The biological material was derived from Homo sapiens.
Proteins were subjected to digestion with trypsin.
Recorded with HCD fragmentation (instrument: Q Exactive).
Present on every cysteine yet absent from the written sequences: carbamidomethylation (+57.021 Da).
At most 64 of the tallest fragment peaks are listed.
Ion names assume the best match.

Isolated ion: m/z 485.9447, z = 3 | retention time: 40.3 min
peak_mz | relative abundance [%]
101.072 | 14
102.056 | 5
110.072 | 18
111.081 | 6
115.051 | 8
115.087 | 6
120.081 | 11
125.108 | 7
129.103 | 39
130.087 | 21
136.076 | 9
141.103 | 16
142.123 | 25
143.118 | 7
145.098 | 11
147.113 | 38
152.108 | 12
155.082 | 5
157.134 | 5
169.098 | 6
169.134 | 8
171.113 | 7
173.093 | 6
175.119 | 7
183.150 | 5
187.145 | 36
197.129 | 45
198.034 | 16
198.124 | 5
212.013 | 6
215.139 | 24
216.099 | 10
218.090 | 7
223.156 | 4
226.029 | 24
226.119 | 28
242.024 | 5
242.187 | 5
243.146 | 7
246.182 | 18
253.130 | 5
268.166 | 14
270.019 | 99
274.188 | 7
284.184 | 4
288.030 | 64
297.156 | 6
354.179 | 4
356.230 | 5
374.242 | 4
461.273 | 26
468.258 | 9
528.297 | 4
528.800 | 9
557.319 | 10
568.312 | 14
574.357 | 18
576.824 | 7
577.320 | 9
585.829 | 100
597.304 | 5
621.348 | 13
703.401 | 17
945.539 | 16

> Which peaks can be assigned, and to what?
147.11 = y1 +K; 246.18 = y2 +V; 374.24 = y3 +Q; 461.27 = y4 +S; 574.36 = y5 +L; 703.40 = y6 +E; 945.54 = y7 +K[+114.0429]; 585.83 = y9++ +PQ; 621.35 = y10++ +A; 215.14 = b2 +LT; 129.10 = y1-H2O; 130.09 = y1-NH3; 356.23 = y3-H2O; 528.30 = y8-H2O++; 576.82 = y9-H2O++; 577.32 = y9-NH3++; 197.13 = b2-H2O; 268.17 = b3-H2O; 187.15 = a2; 141.10 = internal AP-CO; 145.10 = internal TA-CO; 155.08 = internal TA-H2O; 169.10 = internal AP; 173.09 = internal TA; 198.12 = internal PQ-CO; 216.10 = internal SQ; 226.12 = internal PQ; 297.16 = internal APQ; 468.26 = internal PQK[+114.0429]; 597.30 = internal PQK[+114.0429]E; 101.07 = imm. Q; 102.06 = imm. E

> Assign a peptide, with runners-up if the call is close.
LTAPQK[+114.0429]ELSQVK
ID confidence: 0.99
Alternative assignments: nothing close

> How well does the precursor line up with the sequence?
theoretical_mz=485.9437; error=+2.0 ppm.

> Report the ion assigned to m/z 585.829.
Identity of m/z 585.829: y9++ - the last 9 residues (PQKELSQVK), charge 2+.